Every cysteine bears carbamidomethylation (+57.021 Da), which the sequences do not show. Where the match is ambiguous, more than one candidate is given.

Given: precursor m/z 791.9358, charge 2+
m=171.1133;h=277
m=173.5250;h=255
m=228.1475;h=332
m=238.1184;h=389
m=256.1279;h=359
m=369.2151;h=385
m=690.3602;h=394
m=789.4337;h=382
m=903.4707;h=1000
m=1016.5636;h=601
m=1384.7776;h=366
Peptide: PTPSALLNVMIEAAR (confidence 90%)
Modifications: none
Theoretical neutral mass: 1581.8549 Da
Mass error: +1.4 ppm
Explained intensity: 79%
Backbone bonds with an ion: 5 of 14
From protein: Inositol-1-monophosphatase (CCNA_03378, A0A0H3CD45)
Protein's organism: Caulobacter vibrioides
Measured neutral mass: 1581.857 Da
Peak assignments:
m=171.1133;h=277 a(2)
m=173.5250;h=255 ?
m=228.1475;h=332 y(2)-H2O
m=238.1184;h=389 ?
m=256.1279;h=359 ?
m=369.2151;h=385 internal PSAL
m=690.3602;h=394 y(6)
m=789.4337;h=382 y(7)
m=903.4707;h=1000 y(8)
m=1016.5636;h=601 y(9)
m=1384.7776;h=366 y(13)

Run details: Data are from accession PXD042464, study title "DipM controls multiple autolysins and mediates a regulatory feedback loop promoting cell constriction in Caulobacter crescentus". The biological source of the sample is Caulobacter vibrioides. Conditions of this sample: strain: NA1000 derivative; material: cells; extract: anti-FLAG co-immunoprecipitation after formaldehyde crosslinking. Protease used: trypsin. Note that the data were acquired on Q Exactive Plus with HCD fragmentation.